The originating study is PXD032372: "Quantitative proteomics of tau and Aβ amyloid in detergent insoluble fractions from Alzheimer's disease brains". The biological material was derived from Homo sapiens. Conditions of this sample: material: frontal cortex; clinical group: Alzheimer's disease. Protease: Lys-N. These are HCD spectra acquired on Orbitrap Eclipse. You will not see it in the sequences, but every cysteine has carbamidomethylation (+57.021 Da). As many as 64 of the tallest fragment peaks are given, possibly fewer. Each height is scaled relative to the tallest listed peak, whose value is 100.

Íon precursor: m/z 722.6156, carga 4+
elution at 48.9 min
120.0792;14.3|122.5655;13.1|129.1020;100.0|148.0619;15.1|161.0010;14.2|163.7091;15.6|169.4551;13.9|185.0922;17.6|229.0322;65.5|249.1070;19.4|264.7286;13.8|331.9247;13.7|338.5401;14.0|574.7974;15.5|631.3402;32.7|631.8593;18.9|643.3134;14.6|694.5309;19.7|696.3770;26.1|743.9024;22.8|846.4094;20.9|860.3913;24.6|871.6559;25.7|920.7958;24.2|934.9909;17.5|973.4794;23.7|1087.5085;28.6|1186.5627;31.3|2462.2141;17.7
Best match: KSLDSFRSQVLPQEGPVKESHSTTTE, 0.60
Measured neutral mass: 2886.433 Da
Fragment assignments: 120.0792 Imm-F, 148.0619 y1, 249.1070 y2, 574.7974 b10++, 631.3402 b11++, 743.9024 b13++, 934.9909 b17++